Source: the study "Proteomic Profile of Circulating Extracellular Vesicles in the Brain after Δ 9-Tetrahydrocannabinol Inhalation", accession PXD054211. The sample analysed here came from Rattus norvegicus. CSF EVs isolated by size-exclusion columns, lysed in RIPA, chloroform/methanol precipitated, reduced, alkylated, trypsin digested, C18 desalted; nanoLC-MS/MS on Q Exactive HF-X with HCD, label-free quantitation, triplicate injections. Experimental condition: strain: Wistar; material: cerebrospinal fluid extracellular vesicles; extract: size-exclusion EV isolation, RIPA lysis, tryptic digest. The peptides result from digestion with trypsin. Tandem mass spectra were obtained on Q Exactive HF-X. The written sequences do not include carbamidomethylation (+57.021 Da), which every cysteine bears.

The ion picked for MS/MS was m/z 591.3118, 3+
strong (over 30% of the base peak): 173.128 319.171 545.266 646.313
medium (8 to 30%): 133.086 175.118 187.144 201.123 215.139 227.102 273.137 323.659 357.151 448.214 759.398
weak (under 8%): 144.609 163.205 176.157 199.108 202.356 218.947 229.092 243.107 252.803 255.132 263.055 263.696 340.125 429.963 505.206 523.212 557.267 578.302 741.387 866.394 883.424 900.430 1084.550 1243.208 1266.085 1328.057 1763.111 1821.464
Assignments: 173.128 [a2] | 175.118 [y1] | 187.144 [int(TL-28)] | 199.108 [int(TP)] | 201.123 [b2] | 215.139 [int(TL)] | 227.102 [int(PE)] | 229.092 [int(NN)] | 243.107 [int(NQ)] | 273.137 [y5^2] | 319.171 [y3] | 323.659 [y6^2] | 357.151 [int(NNQ)] | 448.214 [y4] | 545.266 [y5] | 557.267 [b5] | 646.313 [y6] | 741.387 [y7-18] | 759.398 [y7] | 1084.550 [y10-18]
Best hit: SLNNQIETLLTPEGSR (confidence 99%)
Formula: C74H126N22O28
Monoisotopic mass: 1770.9112 Da
Matched intensity: 73%
Cleavages seen: 8 of 15
Protein's organism: Rattus norvegicus
Neutral mass: 1770.914 Da